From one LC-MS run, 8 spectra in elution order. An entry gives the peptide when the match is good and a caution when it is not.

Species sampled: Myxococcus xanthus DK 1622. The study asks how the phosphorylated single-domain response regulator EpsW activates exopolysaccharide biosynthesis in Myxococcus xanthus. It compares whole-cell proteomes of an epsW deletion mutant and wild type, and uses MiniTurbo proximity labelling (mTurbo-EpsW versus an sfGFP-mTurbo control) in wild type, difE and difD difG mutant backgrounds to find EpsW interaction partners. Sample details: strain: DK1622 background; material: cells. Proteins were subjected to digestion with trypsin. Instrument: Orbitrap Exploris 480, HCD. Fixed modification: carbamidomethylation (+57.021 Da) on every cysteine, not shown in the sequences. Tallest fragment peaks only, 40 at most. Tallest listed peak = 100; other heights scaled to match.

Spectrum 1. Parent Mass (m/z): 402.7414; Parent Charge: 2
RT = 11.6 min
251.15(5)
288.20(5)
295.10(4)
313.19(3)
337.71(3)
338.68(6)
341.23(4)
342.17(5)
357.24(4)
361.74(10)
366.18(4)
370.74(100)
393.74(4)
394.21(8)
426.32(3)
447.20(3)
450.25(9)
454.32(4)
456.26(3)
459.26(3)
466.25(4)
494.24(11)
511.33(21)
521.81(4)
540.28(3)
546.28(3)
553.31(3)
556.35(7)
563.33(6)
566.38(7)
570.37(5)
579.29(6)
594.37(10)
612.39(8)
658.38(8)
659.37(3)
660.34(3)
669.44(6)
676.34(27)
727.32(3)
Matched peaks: 341.23 = b3; 454.32 = b4; 511.33 = b5; 658.38 = b6; 594.37 = b6-CH4SO; 426.32 = a4; 370.74 = parent-CH4SO^2; 393.74 = parent-H2O^2
Candidate peptides:
1) RIALGM(+15.99)K (confidence 0.90)
Chemical formula: C34H65N11O9S | Bonds covered: 4 of 6 | Measured neutral mass: 803.468 Da

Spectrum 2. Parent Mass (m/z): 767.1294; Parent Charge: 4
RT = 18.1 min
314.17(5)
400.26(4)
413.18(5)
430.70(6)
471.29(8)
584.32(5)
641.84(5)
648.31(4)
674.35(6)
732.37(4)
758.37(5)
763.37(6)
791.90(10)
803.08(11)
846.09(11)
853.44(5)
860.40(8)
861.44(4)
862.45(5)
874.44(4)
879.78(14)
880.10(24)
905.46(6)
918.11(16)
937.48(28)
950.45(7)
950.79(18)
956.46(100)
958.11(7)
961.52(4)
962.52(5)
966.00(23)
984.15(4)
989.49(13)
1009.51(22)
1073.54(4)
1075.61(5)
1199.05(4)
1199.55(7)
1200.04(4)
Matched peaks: 400.26 = y4; 471.29 = y5; 584.32 = y11^2; 641.84 = y12^2; 763.37 = y14^2; 791.90 = y15^2; 905.46 = y18^2; 803.08 = y23^3; 846.09 = y24^3; 879.78 = y25^3; 918.11 = y26^3; 956.46 = y27^3; 989.49 = y28^3; 314.17 = b3; 648.31 = b12-H2O^2; 880.10 = y25^3 isotope
Candidate peptides:
1) VVDDTEGRPWTGGLGQDDEKARPDAPVGK (confidence 0.90)
Chemical formula: C130H205N39O47 | Bonds covered: 13 of 28 | Measured neutral mass: 3064.488 Da

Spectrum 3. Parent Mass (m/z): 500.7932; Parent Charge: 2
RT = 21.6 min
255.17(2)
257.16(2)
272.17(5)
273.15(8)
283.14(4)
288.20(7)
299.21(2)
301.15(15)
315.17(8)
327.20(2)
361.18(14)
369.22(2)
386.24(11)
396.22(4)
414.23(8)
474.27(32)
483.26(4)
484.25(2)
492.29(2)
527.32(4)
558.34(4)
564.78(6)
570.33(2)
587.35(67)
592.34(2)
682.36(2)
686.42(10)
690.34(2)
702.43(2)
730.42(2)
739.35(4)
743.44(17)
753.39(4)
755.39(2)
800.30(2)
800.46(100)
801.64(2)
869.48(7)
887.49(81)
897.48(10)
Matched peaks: 361.18 = y3; 474.27 = y4; 587.35 = y5; 686.42 = y6; 743.44 = y7; 800.46 = y8; 887.49 = y9; 315.17 = b4; 414.23 = b5; 527.32 = b6; 570.33 = y5-NH3; 869.48 = y9-H2O; 396.22 = b5-H2O; 386.24 = a5; 301.15 = internal SGGV; 327.20 = internal GGVL
Candidate peptides:
1) LSGGVLLEGR (confidence 0.99)
Chemical formula: C43H77N13O14 | Bonds covered: 7 of 9 | Measured neutral mass: 999.572 Da

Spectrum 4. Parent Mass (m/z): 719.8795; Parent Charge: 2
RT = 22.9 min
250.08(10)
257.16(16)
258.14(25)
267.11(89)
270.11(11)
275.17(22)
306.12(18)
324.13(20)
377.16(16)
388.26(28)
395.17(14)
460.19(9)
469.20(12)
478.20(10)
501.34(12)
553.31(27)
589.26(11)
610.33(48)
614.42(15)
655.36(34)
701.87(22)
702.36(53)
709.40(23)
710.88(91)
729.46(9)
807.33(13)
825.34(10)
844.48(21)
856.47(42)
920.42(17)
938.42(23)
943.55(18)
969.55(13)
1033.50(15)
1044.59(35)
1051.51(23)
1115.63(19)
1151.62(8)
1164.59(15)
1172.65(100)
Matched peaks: 275.17 = y2; 388.26 = y3; 501.34 = y4; 614.42 = y5; 844.48 = y7; 943.55 = y8; 1044.59 = y9; 1115.63 = y10; 1172.65 = y11; 655.36 = y12^2; 267.11 = b2; 324.13 = b3; 395.17 = b4; 825.34 = b8; 938.42 = b9; 1051.51 = b10; 1164.59 = b11; 257.16 = y2-H2O; 258.14 = y2-NH3; 306.12 = b3-H2O; 377.16 = b4-H2O; 478.20 = b5-H2O; 807.33 = b8-H2O; 920.42 = b9-H2O; 1033.50 = b10-H2O; 710.88 = parent-H2O^2
Candidate peptides:
1) EHGATVDDLLLQK (confidence 0.99)
Chemical formula: C62H103N17O22 | Bonds covered: 10 of 12 | Measured neutral mass: 1437.744 Da

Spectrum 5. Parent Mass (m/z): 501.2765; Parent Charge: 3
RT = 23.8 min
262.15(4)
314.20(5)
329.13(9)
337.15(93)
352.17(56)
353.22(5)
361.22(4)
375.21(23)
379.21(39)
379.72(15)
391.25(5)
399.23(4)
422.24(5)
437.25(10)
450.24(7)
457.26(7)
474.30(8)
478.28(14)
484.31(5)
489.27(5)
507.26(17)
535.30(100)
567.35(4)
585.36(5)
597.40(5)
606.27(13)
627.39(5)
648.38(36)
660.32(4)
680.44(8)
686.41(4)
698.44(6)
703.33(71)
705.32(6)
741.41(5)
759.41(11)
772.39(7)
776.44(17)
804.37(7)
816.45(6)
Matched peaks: 375.21 = y3; 606.27 = y5; 703.33 = y6; 352.17 = y6^2; 804.37 = y7; 484.31 = b4; 597.40 = b5; 698.44 = b6; 680.44 = b6-H2O; 391.25 = b7-H2O^2; 329.13 = internal PAC
Candidate peptides:
1) LKIELTTPACPMK (confidence 0.99)
Chemical formula: C66H116N16O19S2 | Bonds covered: 6 of 12 | Measured neutral mass: 1500.808 Da
Probable co-eluting peptide: EPQLGVFGR, charge 2, m/z 501.77; its peaks: 379.21 = y3; 478.28 = y4; 648.38 = y6; 776.44 = y7

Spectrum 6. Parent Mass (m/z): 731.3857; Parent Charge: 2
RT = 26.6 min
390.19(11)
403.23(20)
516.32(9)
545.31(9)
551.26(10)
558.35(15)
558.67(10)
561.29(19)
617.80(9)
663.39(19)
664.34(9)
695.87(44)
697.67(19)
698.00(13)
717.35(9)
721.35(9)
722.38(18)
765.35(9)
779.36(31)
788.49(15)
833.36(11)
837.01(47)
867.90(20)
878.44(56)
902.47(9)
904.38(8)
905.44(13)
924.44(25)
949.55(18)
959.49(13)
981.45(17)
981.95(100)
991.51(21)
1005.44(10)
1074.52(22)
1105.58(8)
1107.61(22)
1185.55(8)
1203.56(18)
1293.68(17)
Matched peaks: 949.55 = y9; 1107.61 = y11; 1293.68 = y13; 695.87 = y14^2; 545.31 = y11-H2O^2; 722.38 = parent-H2O^2
Candidate peptides:
1) APGEGTGLGLSIAYR (confidence 0.90)
Chemical formula: C64H104N18O21 | Bonds covered: 4 of 14 | Measured neutral mass: 1460.757 Da

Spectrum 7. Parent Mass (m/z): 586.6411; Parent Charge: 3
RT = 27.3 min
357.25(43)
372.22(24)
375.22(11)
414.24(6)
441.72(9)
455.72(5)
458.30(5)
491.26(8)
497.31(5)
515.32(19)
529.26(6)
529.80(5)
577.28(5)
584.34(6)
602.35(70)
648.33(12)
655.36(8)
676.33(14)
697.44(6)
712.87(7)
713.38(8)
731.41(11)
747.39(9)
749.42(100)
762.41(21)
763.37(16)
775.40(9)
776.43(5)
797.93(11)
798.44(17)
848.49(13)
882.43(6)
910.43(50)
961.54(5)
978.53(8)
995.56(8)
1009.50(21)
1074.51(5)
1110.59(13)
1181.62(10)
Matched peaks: 357.25 = y3; 458.30 = y4; 515.32 = y5; 602.35 = y6; 749.42 = y7; 375.22 = y7^2; 848.49 = y8; 995.56 = y9; 1110.59 = y10; 1181.62 = y11; 655.36 = y12^2; 712.87 = y13^2; 762.41 = y14^2; 797.93 = y15^2; 648.33 = b6; 763.37 = b7; 910.43 = b8; 455.72 = b8^2; 1009.50 = b9; 497.31 = y5-H2O; 584.34 = y6-H2O; 731.41 = y7-H2O; 978.53 = y9-NH3; 414.24 = internal AVDK
Candidate peptides:
1) YAVDKADFVFSGTPIK (confidence 0.99)
Chemical formula: C83H124N18O24 | Bonds covered: 13 of 15 | Measured neutral mass: 1756.901 Da

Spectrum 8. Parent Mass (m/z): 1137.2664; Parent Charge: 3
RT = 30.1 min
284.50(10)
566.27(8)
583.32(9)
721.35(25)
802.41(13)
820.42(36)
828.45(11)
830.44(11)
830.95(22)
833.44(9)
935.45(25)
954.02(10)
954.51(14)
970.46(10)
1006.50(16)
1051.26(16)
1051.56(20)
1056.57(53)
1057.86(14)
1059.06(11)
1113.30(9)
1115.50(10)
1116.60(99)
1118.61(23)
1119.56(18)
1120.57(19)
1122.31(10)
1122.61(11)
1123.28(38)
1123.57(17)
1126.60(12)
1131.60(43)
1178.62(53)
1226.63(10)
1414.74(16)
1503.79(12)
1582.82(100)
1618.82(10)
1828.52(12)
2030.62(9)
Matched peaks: 1178.62 = y10; 1503.79 = y13; 830.44 = y14^2; 1056.57 = y18^2; 583.32 = b5; 954.02 = b17^2; 1059.06 = b19^2; 1116.60 = b20^2; 1582.82 = b28^2; 1131.60 = parent-NH3^3; 830.95 = y14^2 isotope; 954.51 = b17^2 isotope
Candidate peptides:
1) LEPSRPFAANNTLPLERPIDNTQVYVLDAR (confidence 0.60)
Measured neutral mass: 3408.777 Da